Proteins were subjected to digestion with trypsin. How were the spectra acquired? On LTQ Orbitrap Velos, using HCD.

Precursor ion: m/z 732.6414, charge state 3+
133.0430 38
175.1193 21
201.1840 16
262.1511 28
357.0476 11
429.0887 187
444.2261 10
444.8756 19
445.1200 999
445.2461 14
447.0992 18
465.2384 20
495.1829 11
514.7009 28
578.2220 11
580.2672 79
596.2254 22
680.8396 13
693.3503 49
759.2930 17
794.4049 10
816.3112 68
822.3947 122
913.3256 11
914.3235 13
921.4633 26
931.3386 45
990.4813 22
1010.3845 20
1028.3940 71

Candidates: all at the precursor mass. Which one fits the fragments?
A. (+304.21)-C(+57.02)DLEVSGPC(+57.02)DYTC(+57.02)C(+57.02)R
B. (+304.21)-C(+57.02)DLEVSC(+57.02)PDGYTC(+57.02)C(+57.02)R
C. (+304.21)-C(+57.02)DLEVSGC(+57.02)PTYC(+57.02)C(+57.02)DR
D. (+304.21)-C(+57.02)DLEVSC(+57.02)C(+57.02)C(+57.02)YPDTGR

Option B.

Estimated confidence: very high
Annotated peaks: b(4) at 822.3947; b(2) at 580.2672; y(8) at 1028.3940; y(6) at 816.3112; b(3) at 693.3503; y(7) at 931.3386; imm. C(cam) at 133.0430; y(8)^2+ at 514.7009; b(5) at 921.4633; y(4) at 596.2254; b(6)-18 at 990.4813; y(1) at 175.1193; y(8)-18 at 1010.3845; b(1) at 465.2384; y(5) at 759.2930; y(7)-17 at 914.3235; y(7)-18 at 913.3256; y(3) at 495.1829; y(4)-18 at 578.2220; a(4) at 794.4049